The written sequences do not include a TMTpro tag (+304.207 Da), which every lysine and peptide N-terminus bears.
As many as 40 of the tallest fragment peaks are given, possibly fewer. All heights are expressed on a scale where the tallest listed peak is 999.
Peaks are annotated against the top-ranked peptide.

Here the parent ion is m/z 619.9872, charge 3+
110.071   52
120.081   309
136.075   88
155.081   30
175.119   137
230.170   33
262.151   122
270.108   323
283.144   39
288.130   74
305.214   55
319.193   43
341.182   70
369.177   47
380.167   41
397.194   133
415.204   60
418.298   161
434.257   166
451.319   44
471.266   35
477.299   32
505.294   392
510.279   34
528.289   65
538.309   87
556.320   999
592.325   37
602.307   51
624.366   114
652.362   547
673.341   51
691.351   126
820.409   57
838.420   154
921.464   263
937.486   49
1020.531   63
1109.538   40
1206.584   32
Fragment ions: 175.119 y1 +R, 262.151 y2 +S, 415.204 y3 +H[Oxidation], 528.289 y4 +L, 691.351 y5 +Y, 838.420 y6 +F, 937.486 y7 +V, 1109.538 y9 +GD, 1206.584 y10 +P, 434.257 b1 +E, 505.294 b2 +A, 652.362 b3 +F, 921.464 b6 +PGD, 1020.531 b7 +V, 397.194 y3-H2O, 510.279 y4-H2O, 673.341 y5-H2O, 820.409 y6-H2O, 477.299 a2, 624.366 a3, 155.081 PG internal, 270.108 PGD internal, 369.177 PGDV internal, 110.071 imm. H, 120.081 imm. F, 136.075 imm. Y, 305.214 tag ion
Candidate peptides:
1) EAFPGDVFYLH[Oxidation]SR [0.90]
Molecular formula: C80[13C]7H125N19[15N]2O24
Monoisotopic mass: 1856.9382 Da
Matched intensity: 67%
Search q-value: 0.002
From protein: ATP synthase subunit alpha (Q3U452)
Location: 295-307
Taxon: Mus musculus
Precursor neutral mass: 1856.940 Da
Stretches of unproven order: G5-D6

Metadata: The material is from Mus musculus. The sample: strain: C57BL/6J; genotype: wild type; mixed in run: ages 6, 15, 24 and 30 months. Enzymatic digestion was performed using trypsin. Instrument of acquisition: Orbitrap Fusion Lumos.